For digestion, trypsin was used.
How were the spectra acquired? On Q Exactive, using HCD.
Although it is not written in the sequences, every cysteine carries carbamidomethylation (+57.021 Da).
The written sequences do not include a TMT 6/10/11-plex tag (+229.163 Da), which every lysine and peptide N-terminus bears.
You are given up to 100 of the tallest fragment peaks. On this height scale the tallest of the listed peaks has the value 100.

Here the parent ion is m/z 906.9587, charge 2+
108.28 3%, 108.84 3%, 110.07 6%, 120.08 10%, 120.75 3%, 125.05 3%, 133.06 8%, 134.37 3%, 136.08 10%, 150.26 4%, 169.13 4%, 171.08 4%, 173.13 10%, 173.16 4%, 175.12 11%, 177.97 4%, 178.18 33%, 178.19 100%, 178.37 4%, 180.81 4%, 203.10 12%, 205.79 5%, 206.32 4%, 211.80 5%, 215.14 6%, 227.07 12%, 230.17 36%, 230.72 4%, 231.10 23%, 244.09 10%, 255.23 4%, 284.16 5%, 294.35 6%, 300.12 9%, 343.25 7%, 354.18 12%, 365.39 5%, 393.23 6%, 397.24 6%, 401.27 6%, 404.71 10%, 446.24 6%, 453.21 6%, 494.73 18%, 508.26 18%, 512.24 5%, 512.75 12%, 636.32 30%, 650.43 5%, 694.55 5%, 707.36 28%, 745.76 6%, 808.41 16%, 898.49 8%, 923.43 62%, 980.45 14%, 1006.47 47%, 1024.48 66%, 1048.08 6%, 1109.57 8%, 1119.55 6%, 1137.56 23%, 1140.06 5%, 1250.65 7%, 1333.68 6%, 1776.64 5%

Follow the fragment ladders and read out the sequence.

At charge 2+, a precursor m/z of 906.9587 gives a neutral mass of 1811.903 Da.

b ions, from the N-terminus, starting at a proton (1.007):
b1 393.23: +392.22 = Y with the terminal +229.16
b2 508.26: +115.03 = D
b3 636.32: +128.06 = Q
b4 707.36: +71.04 = A
b5 808.41: +101.05 = T
b6 923.43: +115.02 = D
b7 1024.48: +101.05 = T
b8 1137.56: +113.08 = L/I
b9 1250.65: +113.09 = L/I
Delta (MH+ - H2O - last b): 544.25 = an unread stretch

Together the steps give YDQATDTLL[gap 544.25], with each open stretch written as its mass. I and L are not distinguished.

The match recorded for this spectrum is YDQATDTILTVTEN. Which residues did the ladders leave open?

544.25 = TVTEN (calculated 544.249)
Calculated mass 1811.899 Da; observed 1811.903 Da.

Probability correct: 99%
Annotation:
133.06	y1
136.08	Imm-Y
203.10	int TE-CO
215.14	int TI
230.17	whole tag
231.10	int TE
244.09	y2-H2O
393.23	b1
508.26	b2
636.32	b3
707.36	b4
808.41	b5
923.43	b6
1006.47	b7-H2O
1024.48	b7
1109.57	a8
1119.55	b8-H2O
1137.56	b8
1250.65	b9
1333.68	b10-H2O